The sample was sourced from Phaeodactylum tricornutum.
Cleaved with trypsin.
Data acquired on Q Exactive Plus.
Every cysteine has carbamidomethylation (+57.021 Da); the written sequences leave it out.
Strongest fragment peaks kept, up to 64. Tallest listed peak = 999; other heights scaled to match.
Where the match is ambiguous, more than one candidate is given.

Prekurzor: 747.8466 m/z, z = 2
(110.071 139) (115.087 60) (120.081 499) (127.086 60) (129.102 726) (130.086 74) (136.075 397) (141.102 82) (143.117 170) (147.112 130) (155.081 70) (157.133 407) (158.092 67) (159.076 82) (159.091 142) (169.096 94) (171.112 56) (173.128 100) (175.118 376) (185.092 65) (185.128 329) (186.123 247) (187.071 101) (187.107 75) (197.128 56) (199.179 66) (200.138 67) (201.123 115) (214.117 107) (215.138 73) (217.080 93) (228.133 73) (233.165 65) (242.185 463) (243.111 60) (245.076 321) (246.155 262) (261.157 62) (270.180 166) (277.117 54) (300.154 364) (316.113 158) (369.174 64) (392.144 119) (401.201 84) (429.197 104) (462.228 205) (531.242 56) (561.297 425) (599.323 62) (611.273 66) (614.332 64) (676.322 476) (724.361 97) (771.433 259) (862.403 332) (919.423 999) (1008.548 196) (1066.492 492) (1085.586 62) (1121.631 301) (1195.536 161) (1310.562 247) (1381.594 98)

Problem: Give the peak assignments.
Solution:
175.118: y1 +R
246.155: y2 +A
462.228: y4 +SE
561.297: y5 +V
676.322: y6 +D
862.403: y7 +W
919.423: y8 +G
1066.492: y9 +F
1195.536: y10 +E
1310.562: y11 +D
1381.594: y12 +A
185.128: b2 +LA
300.154: b3 +D
429.197: b4 +E
158.092: y1-17
157.133: a2
401.201: a4
159.076: int. AD-28
169.096: int. VS-18
187.071: int. AD
187.107: int. VS
217.080: int. SE
245.076: int. DE
277.117: int. EF
316.113: int. ADE
392.144: int. DEF
120.081: imm(F)
159.091: imm(W)

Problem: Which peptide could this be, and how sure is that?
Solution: LADEFGWDVSEAR (99%)

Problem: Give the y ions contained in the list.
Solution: y1, y2, y4, y5, y6, y7, y8, y9, y10, y11 and y12.

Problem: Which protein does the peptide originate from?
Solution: Tr-type G domain-containing protein (PTTT1_LOCUS10886, A0A8J9X1A3), residues 526 to 538.

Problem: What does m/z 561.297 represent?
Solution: Assignment for m/z 561.297: y5, i.e. the last 5 residues (VSEAR), charge 1+.

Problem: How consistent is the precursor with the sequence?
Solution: Calculated m/z 747.8466 implies an error of 0.0 ppm.